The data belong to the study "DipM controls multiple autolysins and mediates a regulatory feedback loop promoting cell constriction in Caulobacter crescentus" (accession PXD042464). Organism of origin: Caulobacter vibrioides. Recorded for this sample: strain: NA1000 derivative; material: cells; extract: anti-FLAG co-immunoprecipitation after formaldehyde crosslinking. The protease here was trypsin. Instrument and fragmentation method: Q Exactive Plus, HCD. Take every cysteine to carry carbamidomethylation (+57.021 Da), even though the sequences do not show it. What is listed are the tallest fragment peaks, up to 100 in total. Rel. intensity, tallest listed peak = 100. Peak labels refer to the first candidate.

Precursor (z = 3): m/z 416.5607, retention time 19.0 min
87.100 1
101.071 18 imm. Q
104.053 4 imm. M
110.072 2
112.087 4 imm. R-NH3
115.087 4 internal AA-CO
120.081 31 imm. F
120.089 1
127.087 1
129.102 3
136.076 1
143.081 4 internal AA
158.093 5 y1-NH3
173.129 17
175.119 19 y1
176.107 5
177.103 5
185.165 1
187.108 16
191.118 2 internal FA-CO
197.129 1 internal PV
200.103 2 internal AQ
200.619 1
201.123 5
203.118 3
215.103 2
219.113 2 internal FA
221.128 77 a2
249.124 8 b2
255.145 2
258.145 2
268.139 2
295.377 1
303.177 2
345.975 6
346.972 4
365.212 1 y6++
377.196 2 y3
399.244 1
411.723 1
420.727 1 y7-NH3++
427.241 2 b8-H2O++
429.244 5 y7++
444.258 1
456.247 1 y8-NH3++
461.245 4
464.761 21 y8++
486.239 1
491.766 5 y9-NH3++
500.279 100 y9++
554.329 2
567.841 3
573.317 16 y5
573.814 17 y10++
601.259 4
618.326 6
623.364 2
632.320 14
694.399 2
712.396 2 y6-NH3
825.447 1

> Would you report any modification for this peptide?
No, none to report.

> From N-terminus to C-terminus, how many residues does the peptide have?
11 residues long.

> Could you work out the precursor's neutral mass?
The m/z less the proton mass (1.00728), all multiplied by 3, is 1246.660 Da.

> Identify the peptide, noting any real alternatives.
1. TFAAQRPVAMR (99%)

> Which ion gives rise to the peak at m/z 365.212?
That's y6++ at m/z 365.212, in other words the last 6 residues (RPVAMR), charge 2+.